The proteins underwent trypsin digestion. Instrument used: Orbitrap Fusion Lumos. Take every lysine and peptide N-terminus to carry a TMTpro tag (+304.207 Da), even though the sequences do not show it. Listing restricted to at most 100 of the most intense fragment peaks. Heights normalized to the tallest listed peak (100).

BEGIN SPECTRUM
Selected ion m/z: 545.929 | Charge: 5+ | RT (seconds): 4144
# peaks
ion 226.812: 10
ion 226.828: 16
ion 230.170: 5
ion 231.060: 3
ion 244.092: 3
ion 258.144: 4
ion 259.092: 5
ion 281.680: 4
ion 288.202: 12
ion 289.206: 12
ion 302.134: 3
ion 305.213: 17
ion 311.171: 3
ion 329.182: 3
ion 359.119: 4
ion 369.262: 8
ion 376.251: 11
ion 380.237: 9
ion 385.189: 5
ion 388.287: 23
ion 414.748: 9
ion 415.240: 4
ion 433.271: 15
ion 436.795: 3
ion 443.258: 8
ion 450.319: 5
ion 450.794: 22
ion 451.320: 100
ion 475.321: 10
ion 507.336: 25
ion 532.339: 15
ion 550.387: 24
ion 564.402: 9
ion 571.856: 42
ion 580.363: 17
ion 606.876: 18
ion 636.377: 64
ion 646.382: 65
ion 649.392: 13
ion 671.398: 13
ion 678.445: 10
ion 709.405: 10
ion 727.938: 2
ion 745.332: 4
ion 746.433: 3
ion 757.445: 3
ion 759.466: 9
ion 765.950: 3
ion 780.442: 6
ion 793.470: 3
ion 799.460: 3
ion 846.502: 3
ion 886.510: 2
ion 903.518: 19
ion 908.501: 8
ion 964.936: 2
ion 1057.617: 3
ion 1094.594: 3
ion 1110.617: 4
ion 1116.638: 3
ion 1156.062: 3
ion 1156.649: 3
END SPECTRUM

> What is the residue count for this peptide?
12 residues in total.

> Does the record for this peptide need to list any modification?
The answer is no.

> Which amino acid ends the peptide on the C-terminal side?
Lysine, written K.

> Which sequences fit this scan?
KYIEEIEKAEEK - near certain

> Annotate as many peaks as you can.
451.320 y1, 580.363 y2, 709.405 y3, 780.442 y4, 606.876 y5 2+, 671.398 y6 2+, 727.938 y7 2+, 369.262 b1 2+, 450.794 b2 2+, 507.336 b3 2+, 571.856 b4 2+, 636.377 b5 2+, 757.445 b7 2+, 649.392 b8 3+, 281.680 y2-H2O 2+, 259.092 int EE, 305.213 intact tag